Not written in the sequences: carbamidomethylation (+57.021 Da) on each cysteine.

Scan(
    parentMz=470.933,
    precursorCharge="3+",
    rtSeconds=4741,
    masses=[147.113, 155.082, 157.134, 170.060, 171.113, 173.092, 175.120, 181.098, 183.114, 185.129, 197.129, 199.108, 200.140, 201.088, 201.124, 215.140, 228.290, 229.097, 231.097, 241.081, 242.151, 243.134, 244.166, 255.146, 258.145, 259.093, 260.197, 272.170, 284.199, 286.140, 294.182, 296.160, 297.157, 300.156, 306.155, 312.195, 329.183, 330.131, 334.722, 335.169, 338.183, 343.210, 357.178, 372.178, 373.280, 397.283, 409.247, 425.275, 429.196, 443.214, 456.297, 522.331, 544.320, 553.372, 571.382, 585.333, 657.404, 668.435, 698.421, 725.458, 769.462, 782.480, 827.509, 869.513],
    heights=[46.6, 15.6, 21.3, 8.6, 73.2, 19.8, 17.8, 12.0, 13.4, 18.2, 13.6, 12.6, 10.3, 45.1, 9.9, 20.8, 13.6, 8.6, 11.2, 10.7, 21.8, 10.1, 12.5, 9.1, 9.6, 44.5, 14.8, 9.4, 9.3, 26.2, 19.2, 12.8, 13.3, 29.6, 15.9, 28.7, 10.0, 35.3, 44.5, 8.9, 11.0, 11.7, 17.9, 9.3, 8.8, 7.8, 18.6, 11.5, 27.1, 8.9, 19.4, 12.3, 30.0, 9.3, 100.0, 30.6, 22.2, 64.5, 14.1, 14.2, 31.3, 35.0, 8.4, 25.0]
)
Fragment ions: y1+ = 147.113; b2+ = 171.113; LSG internal = 258.145; y2+ = 260.197; PTL-H2O internal = 294.182; PPT internal = 296.160; b3+ = 300.156; PTL internal = 312.195; AEE internal = 330.131; y6++ = 334.722; EEL internal = 372.178; y3+ = 373.280; PPTL internal = 409.247; PTLI internal = 425.275; b4+ = 429.196; AEEL internal = 443.214; PPTLI internal = 522.331; y5-H2O+ = 553.372; y5+ = 571.382; y6+ = 668.435; y7+ = 725.458; y8+ = 782.480; y9+ = 869.513
Possible sequences:
1. VAEELSGGPPTLIK (high)
Modifications: none | Formula: C63H107N15O21 | Monoisotopic mass: 1409.7766 Da | Species: Bombyx mori | Observed mass: 1409.777 Da | Residues whose order the peaks leave open: V1-A2, P10-T11

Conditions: Sample: Bombyx mori. Sample conditions: material: whole animal; time: egg, freshly laid (white); stage: egg. Protein digestion was performed with trypsin. Peptides were fragmented with HCD and the spectra were recorded on Orbitrap Exploris 480.